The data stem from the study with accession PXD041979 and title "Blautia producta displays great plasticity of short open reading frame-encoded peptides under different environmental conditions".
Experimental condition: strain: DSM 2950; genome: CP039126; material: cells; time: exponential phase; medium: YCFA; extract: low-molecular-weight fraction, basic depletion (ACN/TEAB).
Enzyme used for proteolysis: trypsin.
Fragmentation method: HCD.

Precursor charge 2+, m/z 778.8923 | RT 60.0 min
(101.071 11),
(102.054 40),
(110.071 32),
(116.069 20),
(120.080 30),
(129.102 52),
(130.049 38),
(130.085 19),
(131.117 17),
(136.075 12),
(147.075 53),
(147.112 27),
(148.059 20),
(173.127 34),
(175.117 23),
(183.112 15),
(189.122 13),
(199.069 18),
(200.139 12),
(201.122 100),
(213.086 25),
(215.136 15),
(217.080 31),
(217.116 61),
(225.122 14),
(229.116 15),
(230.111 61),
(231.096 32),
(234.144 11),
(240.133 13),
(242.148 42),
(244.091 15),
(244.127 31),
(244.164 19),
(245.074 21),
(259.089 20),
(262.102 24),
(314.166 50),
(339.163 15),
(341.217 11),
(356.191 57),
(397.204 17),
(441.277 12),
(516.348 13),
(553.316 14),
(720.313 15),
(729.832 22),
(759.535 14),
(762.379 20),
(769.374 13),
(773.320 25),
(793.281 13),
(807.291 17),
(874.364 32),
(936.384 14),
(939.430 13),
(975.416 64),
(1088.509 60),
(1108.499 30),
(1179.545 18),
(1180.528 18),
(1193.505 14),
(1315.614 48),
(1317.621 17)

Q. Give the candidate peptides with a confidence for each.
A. IQNILTTSDSSYSK
Certainty: high, 99%
Lower-ranked matches: -

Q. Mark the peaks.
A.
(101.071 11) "imm(Q)",
(102.054 40) "?",
(110.071 32) "?",
(116.069 20) "?",
(120.080 30) "?",
(129.102 52) "y1-H2O",
(130.049 38) "?",
(130.085 19) "y1-NH3",
(131.117 17) "?",
(136.075 12) "imm(Y)",
(147.075 53) "?",
(147.112 27) "y1",
(148.059 20) "?",
(173.127 34) "?",
(175.117 23) "?",
(183.112 15) "?",
(189.122 13) "?",
(199.069 18) "?",
(200.139 12) "?",
(201.122 100) "?",
(213.086 25) "?",
(215.136 15) "?",
(217.080 31) "?",
(217.116 61) "y2-NH3",
(225.122 14) "b2-NH3",
(229.116 15) "?",
(230.111 61) "?",
(231.096 32) "?",
(234.144 11) "y2",
(240.133 13) "?",
(242.148 42) "b2",
(244.091 15) "?",
(244.127 31) "?",
(244.164 19) "?",
(245.074 21) "?",
(259.089 20) "?",
(262.102 24) "?",
(314.166 50) "?",
(339.163 15) "b3-NH3",
(341.217 11) "internal-NIL",
(356.191 57) "b3",
(397.204 17) "y3",
(441.277 12) "?",
(516.348 13) "?",
(553.316 14) "?",
(720.313 15) "?",
(729.832 22) "?",
(759.535 14) "?",
(762.379 20) "?",
(769.374 13) "?",
(773.320 25) "y7",
(793.281 13) "?",
(807.291 17) "?",
(874.364 32) "y8",
(936.384 14) "?",
(939.430 13) "?",
(975.416 64) "y9",
(1088.509 60) "y10",
(1108.499 30) "?",
(1179.545 18) "?",
(1180.528 18) "?",
(1193.505 14) "?",
(1315.614 48) "y12",
(1317.621 17) "?"

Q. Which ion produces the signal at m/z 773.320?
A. The ion observed at m/z 773.320 is y7. It represents the last 7 residues (SDSSYSK), charge 1+.